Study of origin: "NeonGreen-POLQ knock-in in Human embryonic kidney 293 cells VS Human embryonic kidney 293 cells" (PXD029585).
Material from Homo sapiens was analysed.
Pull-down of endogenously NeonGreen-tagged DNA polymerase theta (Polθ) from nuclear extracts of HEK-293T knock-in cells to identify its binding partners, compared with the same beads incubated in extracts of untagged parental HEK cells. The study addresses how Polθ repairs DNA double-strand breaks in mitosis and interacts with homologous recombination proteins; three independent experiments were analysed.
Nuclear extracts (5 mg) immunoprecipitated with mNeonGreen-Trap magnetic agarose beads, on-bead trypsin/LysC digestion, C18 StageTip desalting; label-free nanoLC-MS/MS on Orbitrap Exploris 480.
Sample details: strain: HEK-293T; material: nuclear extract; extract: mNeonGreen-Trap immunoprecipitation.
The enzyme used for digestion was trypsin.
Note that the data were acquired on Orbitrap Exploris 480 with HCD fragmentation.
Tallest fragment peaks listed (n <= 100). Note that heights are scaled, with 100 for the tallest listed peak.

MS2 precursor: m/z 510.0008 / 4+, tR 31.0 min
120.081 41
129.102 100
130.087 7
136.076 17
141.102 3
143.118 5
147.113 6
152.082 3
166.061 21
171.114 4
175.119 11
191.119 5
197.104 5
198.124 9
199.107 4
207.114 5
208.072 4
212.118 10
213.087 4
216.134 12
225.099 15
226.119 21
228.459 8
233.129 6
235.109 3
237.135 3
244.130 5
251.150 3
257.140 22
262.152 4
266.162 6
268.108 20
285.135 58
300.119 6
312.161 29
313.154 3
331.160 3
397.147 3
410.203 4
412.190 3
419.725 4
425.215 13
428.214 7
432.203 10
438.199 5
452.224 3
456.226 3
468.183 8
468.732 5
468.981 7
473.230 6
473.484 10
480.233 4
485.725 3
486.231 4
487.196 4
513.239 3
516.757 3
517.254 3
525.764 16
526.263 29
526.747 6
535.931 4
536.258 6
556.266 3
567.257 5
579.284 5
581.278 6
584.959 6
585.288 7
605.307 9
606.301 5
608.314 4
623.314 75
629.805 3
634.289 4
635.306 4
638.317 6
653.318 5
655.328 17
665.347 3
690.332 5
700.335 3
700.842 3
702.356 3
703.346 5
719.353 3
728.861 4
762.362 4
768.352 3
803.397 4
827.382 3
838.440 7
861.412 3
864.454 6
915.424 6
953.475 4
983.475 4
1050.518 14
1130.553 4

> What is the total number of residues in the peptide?
17 residues long.

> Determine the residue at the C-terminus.
R, arginine.

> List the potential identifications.
FHFSDKPQPDSKPTYSR
Est. probability: 0.99

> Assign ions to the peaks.
* 120.081 = imm(F)
* 136.076 = imm(Y)
* 171.114 = PT-CO internal
* 175.119 = y1
* 198.124 = PQ-CO internal
* 199.107 = PT internal
* 207.114 = FS-CO internal
* 213.087 = PD internal
* 216.134 = SK internal
* 226.119 = PQ internal
* 235.109 = FS internal
* 244.130 = DK internal
* 257.140 = a2
* 262.152 = y2
* 285.135 = b2
* 300.119 = PDS internal
* 312.161 = y5^2
* 331.160 = SDK internal
* 419.725 = y7^2
* 425.215 = y3
* 428.214 = SDKP internal
* 432.203 = b3
* 438.199 = PQPD internal
* 468.732 = y8-NH3^2
* 485.725 = b8-NH3^2
* 487.196 = HFSD internal
* 516.757 = y9-H2O^2
* 517.254 = y9-NH3^2
* 525.764 = y9^2
* 526.263 = y4
* 535.931 = y14^3
* 581.278 = y10-NH3^2
* 584.959 = y15^3
* 585.288 = y15^3+i
* 605.307 = y5-H2O
* 623.314 = y5
* 629.805 = y11-NH3^2
* 638.317 = y11^2
* 762.362 = b6
* 803.397 = y14^2
* 838.440 = y7
* 953.475 = y8
* 1050.518 = y9

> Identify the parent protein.
Bromodomain adjacent to zinc finger domain protein 1A (BAZ1A, Q9NRL2), residues 941 to 957.

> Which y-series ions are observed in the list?
y1, y2, y3, y4, y5, y7, y8, y9, y11, y14 and y15.

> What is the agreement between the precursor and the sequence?
The m/z calculates to 510.0011, so the error is -0.5 ppm.